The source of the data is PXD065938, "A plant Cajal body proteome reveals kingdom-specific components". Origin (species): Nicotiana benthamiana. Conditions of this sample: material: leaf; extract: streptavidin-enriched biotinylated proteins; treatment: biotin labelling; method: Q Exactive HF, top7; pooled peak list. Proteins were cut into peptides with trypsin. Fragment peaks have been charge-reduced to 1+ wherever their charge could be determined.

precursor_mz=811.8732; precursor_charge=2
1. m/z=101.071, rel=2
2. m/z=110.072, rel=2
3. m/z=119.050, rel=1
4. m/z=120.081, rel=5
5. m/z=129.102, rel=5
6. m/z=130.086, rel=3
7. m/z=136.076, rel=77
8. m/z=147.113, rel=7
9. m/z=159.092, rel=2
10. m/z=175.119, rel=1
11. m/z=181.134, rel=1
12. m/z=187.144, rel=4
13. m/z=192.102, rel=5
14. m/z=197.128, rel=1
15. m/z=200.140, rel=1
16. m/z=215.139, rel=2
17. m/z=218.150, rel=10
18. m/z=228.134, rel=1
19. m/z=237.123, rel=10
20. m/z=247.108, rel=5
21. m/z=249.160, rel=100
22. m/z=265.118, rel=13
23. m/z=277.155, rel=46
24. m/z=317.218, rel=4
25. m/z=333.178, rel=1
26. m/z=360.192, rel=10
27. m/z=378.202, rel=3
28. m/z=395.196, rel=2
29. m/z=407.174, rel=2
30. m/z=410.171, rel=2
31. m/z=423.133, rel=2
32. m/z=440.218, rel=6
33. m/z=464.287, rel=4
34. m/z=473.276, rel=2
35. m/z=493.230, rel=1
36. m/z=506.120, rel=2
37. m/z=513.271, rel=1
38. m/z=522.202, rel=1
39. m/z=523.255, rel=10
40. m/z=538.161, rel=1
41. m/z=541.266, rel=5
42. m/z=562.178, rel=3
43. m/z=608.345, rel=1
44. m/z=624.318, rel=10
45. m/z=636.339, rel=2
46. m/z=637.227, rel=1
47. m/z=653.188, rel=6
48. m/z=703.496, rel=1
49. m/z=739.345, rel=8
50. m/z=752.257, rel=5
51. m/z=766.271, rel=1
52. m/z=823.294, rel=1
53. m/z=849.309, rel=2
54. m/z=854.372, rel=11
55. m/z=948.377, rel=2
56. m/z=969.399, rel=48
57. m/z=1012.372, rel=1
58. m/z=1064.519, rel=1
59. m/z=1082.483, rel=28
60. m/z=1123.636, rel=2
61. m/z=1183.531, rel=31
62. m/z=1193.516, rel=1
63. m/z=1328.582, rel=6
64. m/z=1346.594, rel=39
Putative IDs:
  YIYTIDDDC[+57.0215]FVAK 99%
Mass error: -1.0 ppm | Intensity explained: 91% | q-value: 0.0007 | Precursor neutral mass: 1621.732 Da
Matched peaks: 249.16 [a2], 136.08 [Imm-Y], 969.40 [y8], 277.16 [b2], 1346.59 [y11], 1183.53 [y10], 1082.48 [y9], 265.12 [int(YT)], 854.37 [y7], 523.26 [b4-H2O], 237.12 [int(YT-CO)], 218.15 [y2], 624.32 [y5], 360.19 [int(IYT-H2O)], 739.35 [y6], 147.11 [y1], 440.22 [b3], 1328.58 [y11-H2O], 247.11 [int(YT-H2O)], 541.27 [b4], 129.10 [y1-H2O], 120.08 [Imm-F], 317.22 [y3], 187.14 [int(TI-CO)], 464.29 [y4], 378.20 [int(IYT)], 130.09 [y1-NH3], 215.14 [int(TI)], 407.17 [int(C[+57.0215]FV)], 423.13 [int(DC[+57.0215]F)], 506.12 [int(DDDC[+57.0215])], 636.34 [b5-H2O], 197.13 [int(TI-H2O)], 522.20 [int(DC[+57.0215]FV)], 493.23 [int(YTID)], 200.14 [y2-H2O], 538.16 [int(DDC[+57.0215]F)], 513.27 [a4]